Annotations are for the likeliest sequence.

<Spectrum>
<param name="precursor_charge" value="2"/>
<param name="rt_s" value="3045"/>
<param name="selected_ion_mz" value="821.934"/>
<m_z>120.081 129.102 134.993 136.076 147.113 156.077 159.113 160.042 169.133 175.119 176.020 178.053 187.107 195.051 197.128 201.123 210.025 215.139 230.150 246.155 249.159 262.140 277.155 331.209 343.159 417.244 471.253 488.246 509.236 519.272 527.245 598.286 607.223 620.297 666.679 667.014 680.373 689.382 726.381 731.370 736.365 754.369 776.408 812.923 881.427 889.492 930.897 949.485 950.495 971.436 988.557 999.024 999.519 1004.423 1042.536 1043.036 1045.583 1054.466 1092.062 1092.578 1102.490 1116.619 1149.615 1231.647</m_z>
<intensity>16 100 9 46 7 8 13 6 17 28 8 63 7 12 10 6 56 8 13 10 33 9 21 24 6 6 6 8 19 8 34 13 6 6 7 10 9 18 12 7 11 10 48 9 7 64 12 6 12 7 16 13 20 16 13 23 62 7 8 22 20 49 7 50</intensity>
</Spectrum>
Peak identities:
- 175.119: y1 +R
- 519.272: y4 +NVM
- 689.382: y6 +GL
- 776.408: y7 +S
- 889.492: y8 +I
- 988.557: y9 +V
- 1045.583: y10 +G
- 1116.619: y11 +A
- 1231.647: y12 +D
- 680.373: y13++ +K
- 527.245: b5
- 598.286: b6 +A
- 754.369: b8 +GV
- 509.236: b5-H2O
- 736.365: b8-H2O
- 726.381: a8
- 812.923: precursor-H2O++
- 343.159: internal-DAGV
What it could be:
1. [-17.0265]-QATKDAGVISGLNVMR	0.99
Chemical formula: C69H119N21O23S; Monoisotopic mass: 1641.8508 Da; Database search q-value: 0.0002; Residues the ladder does not order: Q1-T3, G11-L12, N13-M15

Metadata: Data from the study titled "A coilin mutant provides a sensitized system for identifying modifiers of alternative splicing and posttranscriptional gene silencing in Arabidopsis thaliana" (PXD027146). Source species: Arabidopsis thaliana. The sample: strain: Col-0; material: seedlings; time: 2 weeks old. The proteins had been digested by trypsin. The mass spectrometer used was Q Exactive, with HCD as the fragmentation method.